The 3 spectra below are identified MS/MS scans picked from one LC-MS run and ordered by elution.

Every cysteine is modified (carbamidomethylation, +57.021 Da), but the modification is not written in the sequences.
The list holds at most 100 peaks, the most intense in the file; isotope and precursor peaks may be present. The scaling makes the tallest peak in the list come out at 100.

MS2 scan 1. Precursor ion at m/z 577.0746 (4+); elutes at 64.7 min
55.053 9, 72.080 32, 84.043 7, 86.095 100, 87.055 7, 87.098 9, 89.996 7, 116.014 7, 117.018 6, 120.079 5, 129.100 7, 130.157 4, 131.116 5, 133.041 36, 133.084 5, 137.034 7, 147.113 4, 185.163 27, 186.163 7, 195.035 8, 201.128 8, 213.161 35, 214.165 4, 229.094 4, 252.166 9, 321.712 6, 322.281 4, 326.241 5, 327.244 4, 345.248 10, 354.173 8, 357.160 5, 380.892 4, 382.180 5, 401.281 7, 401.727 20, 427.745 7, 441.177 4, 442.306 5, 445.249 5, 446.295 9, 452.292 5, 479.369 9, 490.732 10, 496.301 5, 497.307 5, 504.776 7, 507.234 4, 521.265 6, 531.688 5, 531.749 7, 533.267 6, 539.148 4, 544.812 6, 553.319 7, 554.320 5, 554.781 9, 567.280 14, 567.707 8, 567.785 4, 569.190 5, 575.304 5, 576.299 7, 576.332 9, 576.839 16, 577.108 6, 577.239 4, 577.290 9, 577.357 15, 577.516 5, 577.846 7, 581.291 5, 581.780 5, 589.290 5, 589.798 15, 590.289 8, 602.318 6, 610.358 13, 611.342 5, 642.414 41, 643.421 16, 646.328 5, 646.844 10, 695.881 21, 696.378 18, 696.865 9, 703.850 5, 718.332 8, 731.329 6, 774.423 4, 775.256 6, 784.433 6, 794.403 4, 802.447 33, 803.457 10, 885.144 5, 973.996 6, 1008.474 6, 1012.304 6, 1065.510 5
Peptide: VILGSVSNHVVNNGLCPVTVVK
Conf.: probable
Modified residues: only the fixed ones | Molecular formula: C101H173N29O30S | Precursor mass error: +3.0 ppm | Explained intensity: 50% | Measured neutral mass: 2304.269 Da
Fragment annotation: immonium V (72.080); immonium L/I (86.095); immonium N (87.055); immonium L/I 13C (87.098); y1-18 (129.100); immonium C(cam) (133.041); y1 (147.113); a2 (185.163); b2 (213.161); b2 13C (214.165); NN internal (229.094); y6^2 (321.712); b3 (326.241); y3 (345.248); CPV internal (357.160); y7^2 (401.727); b9-18^2 (445.249); y4 (446.295); b5-18 (452.292); b11-17^2 (544.812); b11^2 (553.319); y6 (642.414); y6 13C (643.421); b14^2 (695.881); b14^2 13C (696.378); y7-18 (784.433); y7 (802.447); y7 13C (803.457)

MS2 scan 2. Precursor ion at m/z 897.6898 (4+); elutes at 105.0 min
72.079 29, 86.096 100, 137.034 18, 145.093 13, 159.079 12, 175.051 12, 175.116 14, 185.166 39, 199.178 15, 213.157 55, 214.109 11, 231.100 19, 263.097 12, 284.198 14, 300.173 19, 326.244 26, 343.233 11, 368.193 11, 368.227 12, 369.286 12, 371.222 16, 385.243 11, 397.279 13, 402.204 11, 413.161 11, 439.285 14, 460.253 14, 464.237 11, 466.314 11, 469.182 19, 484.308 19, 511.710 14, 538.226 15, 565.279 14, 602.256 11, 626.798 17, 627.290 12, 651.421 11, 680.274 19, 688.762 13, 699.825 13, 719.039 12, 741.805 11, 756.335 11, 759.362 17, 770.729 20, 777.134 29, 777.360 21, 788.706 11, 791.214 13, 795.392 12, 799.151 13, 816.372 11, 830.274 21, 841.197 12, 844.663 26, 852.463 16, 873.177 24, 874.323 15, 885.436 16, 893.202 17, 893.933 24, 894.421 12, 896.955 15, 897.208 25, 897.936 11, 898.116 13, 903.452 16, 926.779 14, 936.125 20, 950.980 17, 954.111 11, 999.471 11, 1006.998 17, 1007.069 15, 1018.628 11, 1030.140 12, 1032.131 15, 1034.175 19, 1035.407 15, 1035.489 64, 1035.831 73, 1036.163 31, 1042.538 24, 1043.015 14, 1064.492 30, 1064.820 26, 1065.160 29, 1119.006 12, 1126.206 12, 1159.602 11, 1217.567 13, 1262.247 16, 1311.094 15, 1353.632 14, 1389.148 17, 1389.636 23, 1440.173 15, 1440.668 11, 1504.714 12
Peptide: LVLASPETASDADYAAILGVIGHEYFHNWTGNR
Conf.: probable
Modified residues: none | Molecular formula: C162H239N43O50 | Precursor mass error: -5.0 ppm | Explained intensity: 39% | Protein match: Aminopeptidase N (L484_024255, W9QHB9) | Measured neutral mass: 3586.730 Da
Fragment annotation: immonium V (72.079); immonium L/I (86.096); y1 (175.116); a2 (185.166); b2 (213.157); VLA internal (284.198); b3 (326.244); a4 (369.286); b4 (397.279); b5 (484.308); y19^3 (719.039); precursor-18^4 (893.202); y15^2 (893.933); y17^2 (1006.998); y28^3 (1035.489); y28^3 13C (1035.831); y28^3 13C2 (1036.163); y18^2 (1042.538); y29^3 (1064.492); y29^3 13C (1064.820); y29^3 13C2 (1065.160); y24^2 (1353.632); y25^2 (1389.148); b15 (1504.714)

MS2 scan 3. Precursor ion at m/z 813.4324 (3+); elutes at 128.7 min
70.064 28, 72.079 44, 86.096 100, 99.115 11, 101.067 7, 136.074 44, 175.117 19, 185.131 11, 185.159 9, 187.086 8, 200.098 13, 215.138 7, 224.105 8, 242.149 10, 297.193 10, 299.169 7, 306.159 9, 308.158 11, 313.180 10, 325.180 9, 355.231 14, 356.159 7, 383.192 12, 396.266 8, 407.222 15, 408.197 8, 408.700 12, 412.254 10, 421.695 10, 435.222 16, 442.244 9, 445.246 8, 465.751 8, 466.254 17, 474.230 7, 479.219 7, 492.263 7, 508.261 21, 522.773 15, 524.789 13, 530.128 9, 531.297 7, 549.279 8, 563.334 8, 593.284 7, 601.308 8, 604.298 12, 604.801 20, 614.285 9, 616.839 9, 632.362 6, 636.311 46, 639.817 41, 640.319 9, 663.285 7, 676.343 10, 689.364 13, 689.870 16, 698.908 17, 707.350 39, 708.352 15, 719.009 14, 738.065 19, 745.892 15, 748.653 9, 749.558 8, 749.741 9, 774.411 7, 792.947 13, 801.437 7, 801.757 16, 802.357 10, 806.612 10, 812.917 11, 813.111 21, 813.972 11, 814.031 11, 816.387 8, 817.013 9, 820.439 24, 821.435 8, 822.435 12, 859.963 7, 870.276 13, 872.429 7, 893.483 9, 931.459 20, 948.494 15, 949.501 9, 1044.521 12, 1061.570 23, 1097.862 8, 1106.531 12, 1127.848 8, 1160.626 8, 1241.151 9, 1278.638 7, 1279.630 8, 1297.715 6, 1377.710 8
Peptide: LASYGVENPIYAVIQLAQTTMR
Conf.: secure
Modified residues: none | Molecular formula: C109H176N28O33S | Precursor mass error: +3.2 ppm | Explained intensity: 48% | Protein match: Band 7 domain-containing protein (L484_001583, W9QC73) | Measured neutral mass: 2437.275 Da
Fragment annotation: immonium P (70.064); immonium V (72.079); immonium L/I (86.096); immonium Y (136.074); y1 (175.117); b2 (185.131); IQ internal (242.149); y2 (306.159); AVIQ internal (412.254); b4 (435.222); PIYA internal (445.246); y8-18^2 (465.751); b5-18 (474.230); y4 (508.261); y9-17^2 (522.773); y9^2 (531.297); y5 (636.311); y12-17^2 (689.364); y12-17^2 13C (689.870); y6 (707.350); y6 13C (708.352); y13-17^2 (745.892); b8-18 (816.387); y7 (820.439); y15^2 (859.963); b9 (931.459); y8 (948.494); y8 13C (949.501); b10 (1044.521); y9 (1061.570); y10 (1160.626); b12 (1278.638); b12 13C (1279.630); b13 (1377.710)

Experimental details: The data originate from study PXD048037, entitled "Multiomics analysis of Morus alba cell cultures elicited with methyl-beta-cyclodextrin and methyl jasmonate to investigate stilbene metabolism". The sample originates from Morus alba. Experimental condition: material: suspension culture cells; extract: total protein, phenol extraction, tryptic digest; time: 72 h. Digestion enzyme: trypsin. These are CID spectra acquired on 6550 iFunnel Q-TOF LC/MS.